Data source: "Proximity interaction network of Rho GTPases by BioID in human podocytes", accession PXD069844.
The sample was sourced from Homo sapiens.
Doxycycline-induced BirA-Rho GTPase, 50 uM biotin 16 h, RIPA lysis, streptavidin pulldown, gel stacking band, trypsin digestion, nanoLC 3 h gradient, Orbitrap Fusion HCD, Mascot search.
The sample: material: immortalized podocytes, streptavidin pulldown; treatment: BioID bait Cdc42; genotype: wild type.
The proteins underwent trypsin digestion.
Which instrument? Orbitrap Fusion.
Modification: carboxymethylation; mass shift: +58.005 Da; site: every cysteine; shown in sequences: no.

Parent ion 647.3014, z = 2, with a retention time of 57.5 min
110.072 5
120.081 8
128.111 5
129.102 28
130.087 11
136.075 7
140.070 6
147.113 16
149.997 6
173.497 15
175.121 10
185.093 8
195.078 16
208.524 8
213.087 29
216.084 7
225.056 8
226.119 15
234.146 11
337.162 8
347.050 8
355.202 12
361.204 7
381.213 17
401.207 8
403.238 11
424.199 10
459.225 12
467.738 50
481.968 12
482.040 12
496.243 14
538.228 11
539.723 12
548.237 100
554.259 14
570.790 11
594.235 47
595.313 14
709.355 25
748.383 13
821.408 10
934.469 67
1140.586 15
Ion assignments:
147.113 → y1 +K
234.146 → y2 +S
381.213 → y3 +F
496.243 → y4 +D
595.313 → y5 +V
709.355 → y6 +N
934.469 → y8 +PQ
467.738 → y8++
129.102 → y1-H2O
130.087 → y1-NH3
459.225 → y8-NH3++
213.087 → b2-H2O
554.259 → int. PQNVD
120.081 → imm F
Assignment: ETEPQNVDFSK (0.99)
Modified residues: none; Formula: C55H84N14O22; Calculated monoisotopic mass: 1292.5885 Da; Precursor error: -0.2 ppm; Intensity explained: 42%; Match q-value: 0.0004; Source protein: Pleckstrin homology domain-containing family A member 5 (PLEKHA5, Q9HAU0); Location: 984-994; Neutral mass: 1292.588 Da; Order not shown by the fragments: E1-E3, P4-Q5